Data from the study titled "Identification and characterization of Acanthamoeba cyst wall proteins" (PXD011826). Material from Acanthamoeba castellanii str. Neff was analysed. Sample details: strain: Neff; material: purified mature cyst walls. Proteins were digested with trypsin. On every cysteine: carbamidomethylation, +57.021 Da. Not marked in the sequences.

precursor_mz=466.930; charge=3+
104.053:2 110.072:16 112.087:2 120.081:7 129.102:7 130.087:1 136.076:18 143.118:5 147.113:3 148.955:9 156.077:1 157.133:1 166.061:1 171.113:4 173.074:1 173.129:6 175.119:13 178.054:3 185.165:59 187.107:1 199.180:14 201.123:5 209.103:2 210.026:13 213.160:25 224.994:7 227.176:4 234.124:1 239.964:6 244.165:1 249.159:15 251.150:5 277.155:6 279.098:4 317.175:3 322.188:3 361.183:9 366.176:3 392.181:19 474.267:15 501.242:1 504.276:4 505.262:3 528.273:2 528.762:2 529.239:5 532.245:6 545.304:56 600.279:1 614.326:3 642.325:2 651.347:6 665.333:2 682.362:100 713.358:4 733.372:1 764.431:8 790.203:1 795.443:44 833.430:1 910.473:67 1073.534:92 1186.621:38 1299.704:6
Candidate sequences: {"VLIYDIHALGER": "99%"}
Modified residues: none
Formula: C64H103N17O18
Theoretical neutral mass: 1397.7667 Da
Matched intensity: 85%
Bonds covered: 10 of 11
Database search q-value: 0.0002
Precursor neutral mass: 1397.768 Da
Residues whose order the peaks leave open: G10-E11
Ion assignments:
104.053 2 unassigned
110.072 16 immonium H
112.087 2 immonium R-NH3
120.081 7 unassigned
129.102 7 unassigned
130.087 1 unassigned
136.076 18 immonium Y
143.118 5 LG-CO internal
147.113 3 unassigned
148.955 9 unassigned
156.077 1 unassigned
157.133 1 unassigned
166.061 1 unassigned
171.113 4 LG internal
173.074 1 unassigned
173.129 6 unassigned
175.119 13 y1
178.054 3 unassigned
185.165 59 a2
187.107 1 unassigned
199.180 14 LI-CO internal
201.123 5 unassigned
209.103 2 HA internal
210.026 13 unassigned
213.160 25 b2
224.994 7 unassigned
227.176 4 LI internal
234.124 1 unassigned
239.964 6 unassigned
244.165 1 unassigned
249.159 15 IY-CO internal
251.150 5 IH internal
277.155 6 IY internal
279.098 4 YD internal
317.175 3 unassigned
322.188 3 IHA internal
361.183 9 y3
366.176 3 DIH internal
392.181 19 IYD internal
474.267 15 y4
501.242 1 unassigned
504.276 4 unassigned
505.262 3 LIYD internal
528.273 2 y5-NH3
528.762 2 y9-NH3 2+
529.239 5 YDIH internal
532.245 6 unassigned
545.304 56 y5
600.279 1 unassigned
614.326 3 unassigned
642.325 2 unassigned
651.347 6 unassigned
665.333 2 y6-NH3
682.362 100 y6
713.358 4 unassigned
733.372 1 unassigned
764.431 8 unassigned
790.203 1 unassigned
795.443 44 y7
833.430 1 unassigned
910.473 67 y8
1073.534 92 y9
1186.621 38 y10
1299.704 6 y11